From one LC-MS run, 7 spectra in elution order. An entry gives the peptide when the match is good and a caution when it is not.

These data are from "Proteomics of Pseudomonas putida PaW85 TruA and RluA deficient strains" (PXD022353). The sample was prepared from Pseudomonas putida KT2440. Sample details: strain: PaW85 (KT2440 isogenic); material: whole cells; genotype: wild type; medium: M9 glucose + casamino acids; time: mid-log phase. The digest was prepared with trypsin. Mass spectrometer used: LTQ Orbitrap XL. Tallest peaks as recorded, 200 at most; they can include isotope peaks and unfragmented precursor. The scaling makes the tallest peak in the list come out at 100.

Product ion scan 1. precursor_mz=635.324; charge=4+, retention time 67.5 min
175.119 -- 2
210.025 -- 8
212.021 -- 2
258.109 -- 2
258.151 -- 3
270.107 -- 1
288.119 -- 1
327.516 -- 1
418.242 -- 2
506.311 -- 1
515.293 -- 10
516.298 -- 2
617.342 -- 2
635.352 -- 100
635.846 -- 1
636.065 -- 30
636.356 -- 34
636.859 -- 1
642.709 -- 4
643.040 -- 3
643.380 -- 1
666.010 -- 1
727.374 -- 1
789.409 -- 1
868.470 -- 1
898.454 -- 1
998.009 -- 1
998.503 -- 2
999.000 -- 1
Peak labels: y1 (175.119); y4 (418.242); y5 (515.293); y5++ (258.151); y9 (868.470); y18++ (898.454); y20++ (998.009); b3 (288.119); b3-H2O (270.107); int QE (258.109); y5 isotope (516.298); y20++ isotope (998.503); y20++ 2nd isotope (999.000)
Top candidate: ATDAAIAQEEADRKGAAPAGQPAATR as its M+1 isotope
Posterior probability: 0.90
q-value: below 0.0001
Protein: Cell shape-determining protein MreC (mreC, Q88PB6)
Position in protein: 262-287

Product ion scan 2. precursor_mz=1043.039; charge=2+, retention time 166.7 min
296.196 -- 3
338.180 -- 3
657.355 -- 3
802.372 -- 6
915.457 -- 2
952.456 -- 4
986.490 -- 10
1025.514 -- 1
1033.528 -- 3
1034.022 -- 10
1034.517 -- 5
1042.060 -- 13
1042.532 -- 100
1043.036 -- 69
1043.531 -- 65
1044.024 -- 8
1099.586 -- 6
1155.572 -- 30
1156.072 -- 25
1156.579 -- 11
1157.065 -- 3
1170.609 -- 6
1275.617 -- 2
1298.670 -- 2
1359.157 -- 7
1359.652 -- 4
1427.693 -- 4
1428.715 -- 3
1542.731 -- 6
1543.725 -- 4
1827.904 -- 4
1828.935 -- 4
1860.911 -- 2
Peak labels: y2 (338.180); y6 (802.372); y7 (915.457); y8 (986.490); y9 (1099.586); y10 (1170.609); y11 (1298.670); y12 (1427.693); y13 (1542.731); y16 (1827.904); b6 (657.355); precursor-H2O++ (1033.528); precursor-NH3++ (1034.022); precursor++ (1042.532); precursor-NH3++ isotope (1034.517); precursor++ isotope (1043.036); precursor++ 2nd isotope (1043.531); y13 isotope (1543.725)
Top candidate: KQATLDEQALALTAYEYR as its M+1 isotope
Posterior probability: 0.99
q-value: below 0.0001
Protein: Two component system DNA-binding transcriptional dual regulator (phoP, Q88NM1)
Position in protein: 139-156

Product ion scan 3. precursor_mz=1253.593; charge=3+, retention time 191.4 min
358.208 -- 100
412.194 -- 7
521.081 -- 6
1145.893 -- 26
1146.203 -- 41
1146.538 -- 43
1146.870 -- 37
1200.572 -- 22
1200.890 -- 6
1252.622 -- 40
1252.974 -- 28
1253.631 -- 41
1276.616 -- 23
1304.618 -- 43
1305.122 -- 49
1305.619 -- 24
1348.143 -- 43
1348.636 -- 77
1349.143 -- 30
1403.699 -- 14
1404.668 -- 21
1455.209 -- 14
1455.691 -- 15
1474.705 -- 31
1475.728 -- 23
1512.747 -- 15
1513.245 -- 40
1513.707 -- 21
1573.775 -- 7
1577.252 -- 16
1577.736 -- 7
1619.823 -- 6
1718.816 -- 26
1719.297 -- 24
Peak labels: y24++ (1304.618); y25++ (1348.143); y26++ (1404.668); y27++ (1455.209); y28++ (1512.747); y29++ (1577.252); y31++ (1718.816); y31+++ (1146.203); b32-NH3++ (1719.297); y31+++ isotope (1146.538); y31+++ 2nd isotope (1146.870); y24++ isotope (1305.122); y24++ 2nd isotope (1305.619); y25++ isotope (1348.636); y25++ 2nd isotope (1349.143); y28++ isotope (1513.245)
Top candidate: SAYPWQ[Deamidated]DTLSGPDSLAQMQLNNPDASGNIRPQER as its M+1 isotope
Posterior probability: 0.40
Also possible: SAYPWQDTLSGPDSLAQMQLNNPDASGNIRPQER as its M+2 isotope - 0.20
The extra dalton could be deamidation or an isotope peak.

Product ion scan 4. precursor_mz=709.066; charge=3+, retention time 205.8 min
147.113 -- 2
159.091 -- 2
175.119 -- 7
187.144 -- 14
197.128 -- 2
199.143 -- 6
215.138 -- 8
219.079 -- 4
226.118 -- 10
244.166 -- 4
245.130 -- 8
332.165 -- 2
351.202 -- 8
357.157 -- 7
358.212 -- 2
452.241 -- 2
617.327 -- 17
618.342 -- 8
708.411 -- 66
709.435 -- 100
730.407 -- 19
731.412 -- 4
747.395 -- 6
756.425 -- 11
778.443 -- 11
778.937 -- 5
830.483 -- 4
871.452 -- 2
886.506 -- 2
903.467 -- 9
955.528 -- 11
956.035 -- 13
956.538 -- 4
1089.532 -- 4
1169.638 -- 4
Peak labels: y1 (147.113); y8 (756.425); y9 (871.452); y12 (1169.638); y16++ (778.443); b2 (215.138); b10 (955.528); b2-H2O (197.128); b4-H2O (351.202); a2 (187.144); a3 (244.166); b10 isotope (956.538)
Top candidate: LTGPSLSSLVAKVDPAADAALK as its M+1 isotope
Posterior probability: 0.90
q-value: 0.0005
Protein: Imelysin-like domain-containing protein (PP_0913, Q88PD7)
Position in protein: 349-370

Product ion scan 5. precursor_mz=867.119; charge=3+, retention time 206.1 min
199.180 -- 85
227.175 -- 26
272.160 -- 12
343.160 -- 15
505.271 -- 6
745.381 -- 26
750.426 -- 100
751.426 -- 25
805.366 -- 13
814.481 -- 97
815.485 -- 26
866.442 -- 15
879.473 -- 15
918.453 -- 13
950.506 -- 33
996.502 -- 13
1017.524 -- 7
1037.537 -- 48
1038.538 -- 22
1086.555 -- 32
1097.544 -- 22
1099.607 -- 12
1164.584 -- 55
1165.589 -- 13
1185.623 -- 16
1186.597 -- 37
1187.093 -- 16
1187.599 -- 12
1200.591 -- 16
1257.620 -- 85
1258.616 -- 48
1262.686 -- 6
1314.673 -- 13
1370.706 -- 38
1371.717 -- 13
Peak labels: y6 (750.426); y7 (879.473); y8 (950.506); y9 (1037.537); y10 (1200.591); y11 (1257.620); y12 (1370.706); y22++ (1186.597); b2 (227.175); b11-H2O (1097.544); a2 (199.180); y6 isotope (751.426); y9 isotope (1038.538); y22++ isotope (1187.093); y22++ 2nd isotope (1187.599); y11 isotope (1258.616); y12 isotope (1371.717)
Top candidate: IIGQSSEAIESILGYSAEPELVHR as its M+1 isotope
Posterior probability: 0.90
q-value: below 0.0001
Protein: Glutamate 5-kinase (proB, Q88Q07)
Position in protein: 343-366

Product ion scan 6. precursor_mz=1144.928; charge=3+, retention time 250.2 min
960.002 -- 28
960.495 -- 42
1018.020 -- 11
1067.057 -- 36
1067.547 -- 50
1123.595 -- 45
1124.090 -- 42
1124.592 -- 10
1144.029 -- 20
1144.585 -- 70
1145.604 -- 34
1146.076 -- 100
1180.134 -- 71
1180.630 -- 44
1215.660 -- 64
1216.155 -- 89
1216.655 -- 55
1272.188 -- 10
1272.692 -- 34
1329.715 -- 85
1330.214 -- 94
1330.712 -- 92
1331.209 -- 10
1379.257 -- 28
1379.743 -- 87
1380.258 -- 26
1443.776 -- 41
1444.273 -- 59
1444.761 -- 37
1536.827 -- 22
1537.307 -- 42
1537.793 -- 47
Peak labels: y17++ (960.002); y19++ (1067.057); y20++ (1123.595); y21++ (1180.134); y22++ (1215.660); y23++ (1272.188); y24++ (1329.715); y25++ (1379.257); y26++ (1443.776); y28++ (1536.827); b14-H2O (1379.743); y17++ isotope (960.495); y20++ isotope (1124.090); y20++ 2nd isotope (1124.592); y21++ isotope (1180.630); y22++ isotope (1216.155); y22++ 2nd isotope (1216.655); y23++ isotope (1272.692); y24++ isotope (1330.214); y24++ 2nd isotope (1330.712); y24++ 3rd isotope (1331.209); y26++ isotope (1444.273)
Top candidate: VGTTGEEVDLALLVDGLQAEREQGITIDVAYR as its M+2 isotope
Posterior probability: 0.85
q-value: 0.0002
Protein: Sulfate adenylyltransferase subunit 1 (cysNC, Q88NA8)
Position in protein: 66-97

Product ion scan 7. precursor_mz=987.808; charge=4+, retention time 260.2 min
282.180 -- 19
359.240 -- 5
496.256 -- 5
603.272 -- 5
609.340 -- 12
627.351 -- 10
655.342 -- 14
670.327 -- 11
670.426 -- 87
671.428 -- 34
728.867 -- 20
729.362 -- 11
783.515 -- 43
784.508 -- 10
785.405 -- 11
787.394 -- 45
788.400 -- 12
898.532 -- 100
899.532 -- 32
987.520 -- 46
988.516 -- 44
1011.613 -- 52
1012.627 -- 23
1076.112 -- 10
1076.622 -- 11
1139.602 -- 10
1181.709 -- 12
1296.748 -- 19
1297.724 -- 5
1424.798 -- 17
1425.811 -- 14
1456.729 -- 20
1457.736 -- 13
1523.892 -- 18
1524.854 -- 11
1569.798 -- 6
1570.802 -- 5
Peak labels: y3 (359.240); y6 (670.426); y7 (783.515); y8 (898.532); y9 (1011.613); y11 (1181.709); y12 (1296.748); y13 (1424.798); y14 (1523.892); b3 (282.180); b8 (787.394); b15 (1456.729); b16 (1569.798); int PFGATE (603.272); int PLAMTL (627.351); y6 isotope (671.428); b8 isotope (788.400); y8 isotope (899.532); y13 isotope (1425.811); b15 isotope (1457.736); b16 isotope (1570.802)
Top candidate: LAPFGATEPGISSVELLLPLAMTLVQDGLLDLPTLLAR as its M+3 isotope
Posterior probability: 0.90
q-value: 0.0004